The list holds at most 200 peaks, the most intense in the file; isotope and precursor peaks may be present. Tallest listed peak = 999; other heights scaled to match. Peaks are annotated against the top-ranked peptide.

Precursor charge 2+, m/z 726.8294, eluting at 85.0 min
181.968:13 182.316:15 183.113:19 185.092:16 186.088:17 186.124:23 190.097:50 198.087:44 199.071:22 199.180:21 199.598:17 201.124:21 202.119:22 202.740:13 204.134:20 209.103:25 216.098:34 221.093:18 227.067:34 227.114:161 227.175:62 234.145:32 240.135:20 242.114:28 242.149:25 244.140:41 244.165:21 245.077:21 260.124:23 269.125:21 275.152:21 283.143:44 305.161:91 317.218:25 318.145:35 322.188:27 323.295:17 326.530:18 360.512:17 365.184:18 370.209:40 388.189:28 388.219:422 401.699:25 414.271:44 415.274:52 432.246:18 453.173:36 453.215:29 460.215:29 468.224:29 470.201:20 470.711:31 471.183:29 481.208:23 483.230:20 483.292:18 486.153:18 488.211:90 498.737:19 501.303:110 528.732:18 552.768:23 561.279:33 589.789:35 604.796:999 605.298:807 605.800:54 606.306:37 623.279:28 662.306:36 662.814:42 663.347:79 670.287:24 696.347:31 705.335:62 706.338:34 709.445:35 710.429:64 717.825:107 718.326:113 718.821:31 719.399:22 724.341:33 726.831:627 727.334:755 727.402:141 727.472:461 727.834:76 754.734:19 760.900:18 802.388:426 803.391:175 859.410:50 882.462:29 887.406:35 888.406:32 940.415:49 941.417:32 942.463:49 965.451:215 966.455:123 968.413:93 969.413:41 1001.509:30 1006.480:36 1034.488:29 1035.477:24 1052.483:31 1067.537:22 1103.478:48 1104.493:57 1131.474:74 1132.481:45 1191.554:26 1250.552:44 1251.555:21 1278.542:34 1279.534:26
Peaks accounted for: y2 +FR at 322.188, y5 +GYY at 705.335, y6 +P at 802.388, y6²⁺ at 401.699, y7 +Y at 965.451, y7²⁺ at 483.230, y8²⁺ +R at 561.279, y9²⁺ +S at 604.796, y10²⁺ +D at 662.306, b2 +ED at 245.077, b4 +SR at 488.211, b8 at 968.413, b9 +Y at 1131.474, b10 +F at 1278.542, y2-NH3 at 305.161, y3-NH3 at 468.224, y8-NH3²⁺ at 552.768, y9-NH3 at 1191.554, b2-H2O at 227.067, b4-H2O at 470.201, b4-NH3 at 471.183, a4 at 460.215, a8 at 940.415, a9 at 1103.478, a10 at 1250.552, precursor-H2O²⁺ at 717.825, precursor²⁺ at 726.831, internal-GY at 221.093, internal-SR at 244.140, internal-YPG at 318.145, internal-YPGY at 481.208, y9²⁺ isotope at 605.298, y9²⁺ 2nd isotope at 605.800, y9²⁺ 3rd isotope at 606.306, y10²⁺ isotope at 662.814, y5 isotope at 706.338, precursor-H2O²⁺ isotope at 718.326, precursor-H2O²⁺ 2nd isotope at 718.821, precursor²⁺ isotope at 727.334, precursor²⁺ 2nd isotope at 727.834, y6 isotope at 803.391, a8 isotope at 941.417, y7 isotope at 966.455, b8 isotope at 969.413, b9 isotope at 1132.481, a10 isotope at 1251.555
Proposed sequence: EDSRYPGYYFR
Confidence: high, 99%
Formula: C67H89N17O20
Mass error: -1.9 ppm
Taxon: Chlorobaculum tepidum
Measured neutral mass: 1451.644 Da
Residues whose order the peaks leave open: G7-Y8

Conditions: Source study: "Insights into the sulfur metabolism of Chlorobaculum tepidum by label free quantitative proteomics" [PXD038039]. Derived from Chlorobaculum tepidum TLS. The sample: material: whole cell lysate; time: 40 hours post incubation. enzyme=trypsin. Dissociation method: HCD.